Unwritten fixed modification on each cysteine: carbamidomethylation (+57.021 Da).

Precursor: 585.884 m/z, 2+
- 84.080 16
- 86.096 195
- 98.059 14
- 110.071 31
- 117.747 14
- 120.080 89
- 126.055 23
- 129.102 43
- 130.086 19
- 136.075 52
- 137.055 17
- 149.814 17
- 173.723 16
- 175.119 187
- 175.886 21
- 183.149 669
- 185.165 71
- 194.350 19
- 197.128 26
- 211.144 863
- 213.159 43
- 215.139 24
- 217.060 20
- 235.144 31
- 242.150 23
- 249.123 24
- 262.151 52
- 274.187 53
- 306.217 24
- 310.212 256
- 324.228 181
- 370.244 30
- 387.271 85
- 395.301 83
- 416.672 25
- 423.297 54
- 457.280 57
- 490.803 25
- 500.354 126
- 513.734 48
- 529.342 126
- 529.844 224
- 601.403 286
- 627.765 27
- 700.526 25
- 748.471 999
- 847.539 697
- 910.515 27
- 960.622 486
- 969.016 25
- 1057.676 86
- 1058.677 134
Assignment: LPLVFTILVR, 99%
Modifications: none; Elemental formula: C58H99N13O12; Calculated monoisotopic mass: 1169.7536 Da; Bonds covered: 9 of 9; Observed mass: 1169.753 Da; Order taken from the database: none
Marked peaks: 175.119 [y1], 274.187 [y2], 387.271 [y3], 500.354 [y4], 601.403 [y5], 748.471 [y6], 847.539 [y7], 960.622 [y8], 1057.676 [y9], 529.342 [y9++], 211.144 [b2], 324.228 [b3], 423.297 [b4], 370.244 [y3-NH3], 306.217 [b3-H2O], 183.149 [a2], 395.301 [a4], 185.165 [int LV-CO], 197.128 [int TI-H2O], 213.159 [int LV], 215.139 [int TI], 249.123 [int FT], 310.212 [int PLV], 457.280 [int PLVF], 86.096 [L/I immonium], 120.080 [F immonium]

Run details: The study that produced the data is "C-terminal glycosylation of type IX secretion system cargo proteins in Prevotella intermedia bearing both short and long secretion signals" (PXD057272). The sample analysed here came from Prevotella intermedia ATCC 25611 = DSM 20706. Sample conditions: strain: ATCC 25611; medium: brain-heart infusion and tryptic soy broth with hemin, vitamin K and cysteine; time: 24 h growth. The protease here was trypsin. Instrument used: Orbitrap Fusion Lumos.